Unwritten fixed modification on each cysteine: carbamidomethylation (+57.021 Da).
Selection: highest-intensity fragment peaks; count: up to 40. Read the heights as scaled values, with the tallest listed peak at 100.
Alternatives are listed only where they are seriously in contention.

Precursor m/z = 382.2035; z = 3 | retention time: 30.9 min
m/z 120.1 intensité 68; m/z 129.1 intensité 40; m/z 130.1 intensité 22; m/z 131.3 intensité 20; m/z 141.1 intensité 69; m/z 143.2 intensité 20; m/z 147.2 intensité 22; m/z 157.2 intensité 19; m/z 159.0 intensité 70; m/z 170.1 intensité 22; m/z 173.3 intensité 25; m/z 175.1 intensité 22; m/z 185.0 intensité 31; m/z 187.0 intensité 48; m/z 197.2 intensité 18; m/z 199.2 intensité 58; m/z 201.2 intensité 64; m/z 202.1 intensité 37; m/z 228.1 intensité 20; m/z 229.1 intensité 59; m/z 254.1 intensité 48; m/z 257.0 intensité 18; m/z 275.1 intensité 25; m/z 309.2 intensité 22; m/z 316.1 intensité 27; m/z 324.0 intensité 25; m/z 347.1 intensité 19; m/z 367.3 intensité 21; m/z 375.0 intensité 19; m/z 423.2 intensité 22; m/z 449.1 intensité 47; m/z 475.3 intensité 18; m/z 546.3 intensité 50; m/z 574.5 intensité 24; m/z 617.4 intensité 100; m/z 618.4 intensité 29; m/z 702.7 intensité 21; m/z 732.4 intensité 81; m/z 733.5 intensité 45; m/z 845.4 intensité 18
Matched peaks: 147.2 (y1) | 475.3 (y4) | 546.3 (y5) | 617.4 (y6) | 309.2 (y6++) | 732.4 (y7) | 845.4 (y8) | 423.2 (y8++) | 187.0 (b2) | 129.1 (y1-H2O) | 159.0 (a2) | 618.4 (y6 isotope) | 733.5 (y7 isotope)
Putative peptide: ADLLDAAGRDK
Confidence: 0.99
Other contenders: none close
Mods: none | Elemental formula: C47H81N15O18 | Calculated mass: 1143.5884 Da | Error: +0.2 ppm | Cleavages seen: 7 of 10 | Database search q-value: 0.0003 | Neutral mass: 1143.589 Da

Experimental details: Sample: Methylorubrum extorquens PA1. The sample: strain: PA1; material: bacterial cells. The proteins underwent trypsin digestion. How were the spectra acquired? On Orbitrap Fusion, using HCD. Fragment m/z values are accurate only to about 0.5.